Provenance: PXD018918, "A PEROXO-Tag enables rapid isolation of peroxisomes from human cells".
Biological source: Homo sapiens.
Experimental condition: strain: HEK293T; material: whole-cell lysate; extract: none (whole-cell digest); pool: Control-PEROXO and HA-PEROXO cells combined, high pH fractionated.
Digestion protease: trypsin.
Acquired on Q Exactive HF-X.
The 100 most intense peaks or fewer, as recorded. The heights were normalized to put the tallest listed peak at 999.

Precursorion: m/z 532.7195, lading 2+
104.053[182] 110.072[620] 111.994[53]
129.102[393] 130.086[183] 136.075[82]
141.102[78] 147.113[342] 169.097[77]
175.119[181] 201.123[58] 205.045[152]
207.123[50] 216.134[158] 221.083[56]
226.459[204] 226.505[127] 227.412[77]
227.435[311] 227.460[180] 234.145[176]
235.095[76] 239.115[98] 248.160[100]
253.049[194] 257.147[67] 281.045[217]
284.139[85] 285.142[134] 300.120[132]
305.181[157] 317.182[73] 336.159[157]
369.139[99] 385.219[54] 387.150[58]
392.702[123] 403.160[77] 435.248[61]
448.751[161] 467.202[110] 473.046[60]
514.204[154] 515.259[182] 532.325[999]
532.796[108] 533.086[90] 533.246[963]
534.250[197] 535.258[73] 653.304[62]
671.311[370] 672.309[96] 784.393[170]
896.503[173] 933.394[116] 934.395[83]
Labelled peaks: 147.11 -> y1 +K | 248.16 -> y2 +T | 305.18 -> y3 +G | 671.31 -> y6 +HND | 336.16 -> y6++ | 784.39 -> y7 +I | 392.70 -> y7++ | 933.39 -> y8 +C[Methylthio] | 467.20 -> y8++ | 281.05 -> b2 +MC[Methylthio] | 129.10 -> y1-H2O | 130.09 -> y1-NH3 | 653.30 -> y6-H2O | 253.05 -> a2 | 104.05 -> immonium M | 110.07 -> immonium H | 672.31 -> y6 M+1 | 934.40 -> y8 M+1
Candidate: MC[Methylthio]IHNDGTK
Assignment confidence: 99%
Competing matches: none found
Monoisotopic mass: 1063.4249 Da
Precursor error: -0.4 ppm
Share of listed intensity explained: 37%
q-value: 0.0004
Species: Homo sapiens
Order taken from the database: H4-D6